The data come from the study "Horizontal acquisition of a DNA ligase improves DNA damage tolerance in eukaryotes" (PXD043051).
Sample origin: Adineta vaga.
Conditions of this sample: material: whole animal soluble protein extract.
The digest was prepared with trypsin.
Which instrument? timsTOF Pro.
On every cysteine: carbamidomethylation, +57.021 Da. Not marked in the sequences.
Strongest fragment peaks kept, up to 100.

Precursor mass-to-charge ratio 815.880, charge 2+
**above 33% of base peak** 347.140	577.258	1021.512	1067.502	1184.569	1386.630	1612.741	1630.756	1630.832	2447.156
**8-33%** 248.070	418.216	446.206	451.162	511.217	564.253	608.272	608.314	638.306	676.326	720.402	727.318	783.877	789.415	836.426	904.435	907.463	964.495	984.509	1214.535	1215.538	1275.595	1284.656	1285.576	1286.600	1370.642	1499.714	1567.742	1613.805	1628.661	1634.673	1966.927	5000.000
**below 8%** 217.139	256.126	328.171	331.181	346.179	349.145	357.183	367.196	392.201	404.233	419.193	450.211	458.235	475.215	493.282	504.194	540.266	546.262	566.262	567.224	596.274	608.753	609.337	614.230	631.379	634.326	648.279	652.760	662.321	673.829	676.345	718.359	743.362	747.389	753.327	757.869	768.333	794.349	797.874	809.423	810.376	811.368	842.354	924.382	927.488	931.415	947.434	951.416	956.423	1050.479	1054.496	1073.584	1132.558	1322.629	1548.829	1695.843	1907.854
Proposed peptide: MITAM(+15.99)YDLVGETDR, 0.99
Molecular formula: C68H111N17O25S2 | Calculated mass: 1629.7378 Da | Explained intensity: 36% | Bond coverage: 9 of 13 | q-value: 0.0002
Annotation: {"a(2)": 217.139, "b(3)-H2O": 328.171, "b(3)": 346.179, "b(5)": 564.253, "y(5)": 577.258, "y(6)": 676.326, "b(6)": 727.318, "prec-CH4SO^2": 783.877, "y(7)": 789.415, "b(7)": 842.354, "y(8)": 904.435, "y(9)-NH3": 1050.479, "b(9)": 1054.496, "y(9)": 1067.502, "y(10)": 1214.535, "y(10)+i": 1215.538, "y(11)": 1285.576, "y(12)-CH4SO": 1322.629, "y(12)": 1386.630, "y(13)": 1499.714, "prec": 1630.756}